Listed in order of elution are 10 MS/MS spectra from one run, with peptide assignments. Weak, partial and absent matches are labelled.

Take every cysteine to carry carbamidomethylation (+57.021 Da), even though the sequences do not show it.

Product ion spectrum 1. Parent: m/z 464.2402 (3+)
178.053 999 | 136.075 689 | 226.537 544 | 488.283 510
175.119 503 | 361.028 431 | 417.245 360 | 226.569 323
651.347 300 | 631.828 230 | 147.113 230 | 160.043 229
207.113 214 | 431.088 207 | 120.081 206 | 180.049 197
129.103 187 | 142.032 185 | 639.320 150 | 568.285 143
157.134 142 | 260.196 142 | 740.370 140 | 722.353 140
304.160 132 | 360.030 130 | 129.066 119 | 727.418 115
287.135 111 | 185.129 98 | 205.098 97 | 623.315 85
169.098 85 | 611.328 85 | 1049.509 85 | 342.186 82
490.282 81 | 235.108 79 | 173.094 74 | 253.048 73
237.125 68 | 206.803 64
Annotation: 175.119 y1 +R, 417.245 y3 +VE[Methyl], 488.283 y4 +A, 651.347 y5 +Y, 631.828 y11++, 129.066 b2 +GA, 342.186 b4 +GR, 568.285 b6 +PE, 639.320 b7 +A, 740.370 b8 +T, 623.315 y11-NH3++, 722.353 b8-H2O, 611.328 a7, 136.075 imm Y
Best hit: GAGRPEATYAVE[Methyl]R
Certainty: 35%

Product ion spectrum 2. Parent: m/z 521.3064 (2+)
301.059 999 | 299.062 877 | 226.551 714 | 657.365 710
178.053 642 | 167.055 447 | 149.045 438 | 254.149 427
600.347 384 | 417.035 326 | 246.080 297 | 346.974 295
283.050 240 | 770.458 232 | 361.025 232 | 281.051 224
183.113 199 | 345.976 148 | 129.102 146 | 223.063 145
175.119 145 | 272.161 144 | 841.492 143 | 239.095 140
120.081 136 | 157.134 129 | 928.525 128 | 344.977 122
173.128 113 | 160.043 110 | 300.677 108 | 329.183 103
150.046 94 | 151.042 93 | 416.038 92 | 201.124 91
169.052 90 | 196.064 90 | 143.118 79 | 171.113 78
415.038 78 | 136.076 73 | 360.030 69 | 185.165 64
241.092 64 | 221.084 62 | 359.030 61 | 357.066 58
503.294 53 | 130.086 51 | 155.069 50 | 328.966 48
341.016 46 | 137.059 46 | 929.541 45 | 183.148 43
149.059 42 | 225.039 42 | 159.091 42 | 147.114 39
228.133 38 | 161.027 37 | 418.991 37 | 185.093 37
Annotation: 175.119 y1 +R, 503.294 y5, 600.347 y6 +P, 300.677 y6++, 657.365 y7 +G, 329.183 y7++, 770.458 y8 +L, 841.492 y9 +A, 928.525 y10 +S, 201.124 b2 +LS, 272.161 b3 +A, 183.113 b2-H2O, 254.149 b3-H2O, 173.128 a2, 228.133 internal GGL
Best hit: LSALGPGGLTR
Certainty: 25%
Other contenders: LSALGPGGLSR[Methyl] (10%)
Different peptides fit this precursor.

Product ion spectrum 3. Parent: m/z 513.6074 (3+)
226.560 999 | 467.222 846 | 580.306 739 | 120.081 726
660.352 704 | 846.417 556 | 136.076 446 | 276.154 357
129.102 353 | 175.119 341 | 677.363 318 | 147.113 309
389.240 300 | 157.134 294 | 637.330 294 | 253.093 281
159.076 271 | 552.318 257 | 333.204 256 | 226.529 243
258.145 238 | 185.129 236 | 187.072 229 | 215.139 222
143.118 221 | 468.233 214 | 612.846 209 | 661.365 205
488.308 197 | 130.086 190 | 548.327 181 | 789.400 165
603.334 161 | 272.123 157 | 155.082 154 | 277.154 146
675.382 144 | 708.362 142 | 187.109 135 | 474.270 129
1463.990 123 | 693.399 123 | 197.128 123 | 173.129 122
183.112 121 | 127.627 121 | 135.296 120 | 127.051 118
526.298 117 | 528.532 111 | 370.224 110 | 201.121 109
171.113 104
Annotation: -
Best hit: no reliable match

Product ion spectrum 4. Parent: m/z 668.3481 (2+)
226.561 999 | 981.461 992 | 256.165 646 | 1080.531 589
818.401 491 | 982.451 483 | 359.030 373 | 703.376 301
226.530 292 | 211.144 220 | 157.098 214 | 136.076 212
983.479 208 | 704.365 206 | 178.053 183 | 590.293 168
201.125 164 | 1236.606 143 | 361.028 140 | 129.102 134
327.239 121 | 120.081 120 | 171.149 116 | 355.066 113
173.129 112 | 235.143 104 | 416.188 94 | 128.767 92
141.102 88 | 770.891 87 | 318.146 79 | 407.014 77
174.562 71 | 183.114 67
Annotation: 590.293 y5, 703.376 y6 +I, 818.401 y7 +D, 981.461 y8 +Y, 1080.531 y9 +V, 1236.606 y11 +GV, 157.098 b2 +VG, 256.165 b3 +V, 129.102 a2, 136.076 imm Y
Best hit: VGVVYDITQ[Deamidated]QGR
Certainty: 50%
Other contenders: VGVVYDITQQ[Deamidated]GR (45%)
Too few site-determining ions to place the modification firmly.

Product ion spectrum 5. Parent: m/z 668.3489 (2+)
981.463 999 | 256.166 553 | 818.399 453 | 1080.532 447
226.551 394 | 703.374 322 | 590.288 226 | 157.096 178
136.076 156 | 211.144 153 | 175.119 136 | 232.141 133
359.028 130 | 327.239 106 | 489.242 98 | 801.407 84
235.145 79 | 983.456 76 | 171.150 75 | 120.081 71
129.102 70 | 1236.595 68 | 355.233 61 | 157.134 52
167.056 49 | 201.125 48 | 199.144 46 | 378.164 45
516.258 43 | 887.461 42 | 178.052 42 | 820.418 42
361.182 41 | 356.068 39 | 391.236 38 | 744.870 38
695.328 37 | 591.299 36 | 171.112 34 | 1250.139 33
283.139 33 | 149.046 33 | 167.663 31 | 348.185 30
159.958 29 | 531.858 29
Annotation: 175.119 y1 +R, 232.141 y2 +G, 361.182 y3 +Q[Deamidated], 489.242 y4 +Q, 590.288 y5 +T, 703.374 y6 +I, 818.399 y7 +D, 981.463 y8 +Y, 1080.532 y9 +V, 157.096 b2 +VG, 256.166 b3 +V, 355.233 b4 +V, 129.102 a2, 327.239 a4, 171.150 internal VV-CO, 199.144 internal VV, 378.164 internal VYD, 136.076 imm Y
Best hit: VGVVYDITQQ[Deamidated]GR
Certainty: 95%

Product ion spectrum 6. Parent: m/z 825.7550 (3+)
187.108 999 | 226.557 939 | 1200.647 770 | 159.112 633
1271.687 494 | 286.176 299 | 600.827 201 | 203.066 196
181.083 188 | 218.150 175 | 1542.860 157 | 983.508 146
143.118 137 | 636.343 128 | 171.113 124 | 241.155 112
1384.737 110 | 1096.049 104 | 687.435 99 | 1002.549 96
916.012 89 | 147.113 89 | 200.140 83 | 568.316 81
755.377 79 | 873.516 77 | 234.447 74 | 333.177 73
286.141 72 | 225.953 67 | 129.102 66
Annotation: 147.113 y1 +K, 218.150 y2 +A, 333.177 y3 +D, 687.435 y6 +KLI, 873.516 y8 +AD, 1002.549 y9 +E, 1200.647 y11 +PT, 600.827 y11++, 1271.687 y12 +A, 636.343 y12++, 1542.860 y15 +SAI, 187.108 b2 +SV, 286.176 b3 +V, 129.102 y1-H2O, 200.140 y2-H2O, 159.112 a2, 143.118 internal VA-CO, 171.113 internal VA, 203.066 internal DS, 286.141 internal VAD
Best hit: SVVADSGDTTSAIAPTEADKLIDAK
Certainty: 90%

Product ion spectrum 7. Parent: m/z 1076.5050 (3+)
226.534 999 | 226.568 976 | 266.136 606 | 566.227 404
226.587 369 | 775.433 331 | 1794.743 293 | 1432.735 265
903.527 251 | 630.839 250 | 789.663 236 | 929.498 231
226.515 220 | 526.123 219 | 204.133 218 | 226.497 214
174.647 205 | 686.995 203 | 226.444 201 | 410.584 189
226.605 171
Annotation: 204.133 y2 +GK, 566.227 y5 +SCD, 1794.743 y16, 775.433 b7, 929.498 b9 +PG, 630.839 b12++ +PYA, 1432.735 b14 +AT
Best hit: LALKGEYPGPYAATPEQQADFDQAVSCDGK selected as M+1
Certainty: 60%

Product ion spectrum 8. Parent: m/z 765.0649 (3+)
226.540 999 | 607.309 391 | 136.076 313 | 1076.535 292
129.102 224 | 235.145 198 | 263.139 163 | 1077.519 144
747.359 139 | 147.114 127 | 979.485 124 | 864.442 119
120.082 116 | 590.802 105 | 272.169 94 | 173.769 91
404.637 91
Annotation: 147.114 y1 +K, 607.309 y5, 864.442 y8 +SGI, 979.485 y9 +D, 1076.535 y10 +P, 263.139 b2 +VY, 129.102 y1-H2O, 235.145 a2, 120.082 imm F, 136.076 imm Y
Best hit: VYEAIVKGENIPDSGIPESFK selected as M+1
Certainty: 90%

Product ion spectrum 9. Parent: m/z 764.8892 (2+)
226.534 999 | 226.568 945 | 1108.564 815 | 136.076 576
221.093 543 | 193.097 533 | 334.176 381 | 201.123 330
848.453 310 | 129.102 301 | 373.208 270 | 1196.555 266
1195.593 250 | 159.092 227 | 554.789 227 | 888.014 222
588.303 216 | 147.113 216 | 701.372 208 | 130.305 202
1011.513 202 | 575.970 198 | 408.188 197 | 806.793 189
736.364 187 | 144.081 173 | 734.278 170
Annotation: -
Best hit: no reliable match

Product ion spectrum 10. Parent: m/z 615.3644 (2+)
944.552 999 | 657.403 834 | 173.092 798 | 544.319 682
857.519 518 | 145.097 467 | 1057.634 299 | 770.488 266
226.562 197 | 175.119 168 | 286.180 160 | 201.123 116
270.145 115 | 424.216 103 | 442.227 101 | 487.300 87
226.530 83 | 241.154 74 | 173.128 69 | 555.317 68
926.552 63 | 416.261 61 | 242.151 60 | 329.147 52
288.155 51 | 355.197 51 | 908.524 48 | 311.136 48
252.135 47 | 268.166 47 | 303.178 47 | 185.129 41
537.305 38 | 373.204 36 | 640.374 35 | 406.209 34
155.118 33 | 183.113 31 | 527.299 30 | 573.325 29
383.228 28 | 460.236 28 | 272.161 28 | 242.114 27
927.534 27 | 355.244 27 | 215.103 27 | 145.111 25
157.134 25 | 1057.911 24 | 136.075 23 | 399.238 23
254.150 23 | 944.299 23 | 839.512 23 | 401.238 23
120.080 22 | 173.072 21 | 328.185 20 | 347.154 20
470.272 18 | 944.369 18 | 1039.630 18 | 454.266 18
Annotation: 175.119 y1 +R, 303.178 y3 +AG, 416.261 y4 +L, 544.319 y6 +AG, 657.403 y7 +I, 944.552 y9 +MR, 926.552 b9, 399.238 y4-NH3, 640.374 y7-NH3, 268.166 b3-NH3, 157.134 internal IA-CO, 185.129 internal IA, 242.151 internal IAG
Best hit: GVKMRIAGLAGR selected as M+1
Certainty: 85%

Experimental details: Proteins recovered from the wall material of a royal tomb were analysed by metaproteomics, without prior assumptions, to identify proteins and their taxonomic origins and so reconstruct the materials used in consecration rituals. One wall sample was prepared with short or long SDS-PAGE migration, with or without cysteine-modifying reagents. Recorded for this sample: material: tomb wall material. Protease: trypsin. The mass spectrometer used was Orbitrap Exploris 480, with HCD as the fragmentation method.